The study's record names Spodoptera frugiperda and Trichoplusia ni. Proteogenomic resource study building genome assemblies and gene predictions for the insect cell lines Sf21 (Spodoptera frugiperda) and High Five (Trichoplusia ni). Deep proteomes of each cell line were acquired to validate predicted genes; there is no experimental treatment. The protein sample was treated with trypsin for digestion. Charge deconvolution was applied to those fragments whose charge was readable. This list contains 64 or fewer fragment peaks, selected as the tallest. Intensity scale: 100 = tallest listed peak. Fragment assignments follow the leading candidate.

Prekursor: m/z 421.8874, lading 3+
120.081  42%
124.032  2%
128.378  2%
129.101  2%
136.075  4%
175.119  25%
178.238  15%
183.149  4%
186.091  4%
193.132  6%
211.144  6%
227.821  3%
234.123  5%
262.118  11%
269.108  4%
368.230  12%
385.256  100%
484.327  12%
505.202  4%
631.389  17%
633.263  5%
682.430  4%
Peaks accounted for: {"175.119": "y1", "385.256": "y3", "193.132": "y3++", "484.327": "y4", "631.389": "y5", "262.118": "b2", "505.202": "b4", "633.263": "b5", "368.230": "y3-NH3", "234.123": "a2", "183.149": "PL-CO internal", "211.144": "PL internal", "120.081": "imm. F"}
Putative peptide: NFDQQFVPLR (confidence 99%)
Mods: none
Elemental formula: C58H86N16O16
Calculated monoisotopic mass: 1262.6408 Da
Explained intensity: 86%
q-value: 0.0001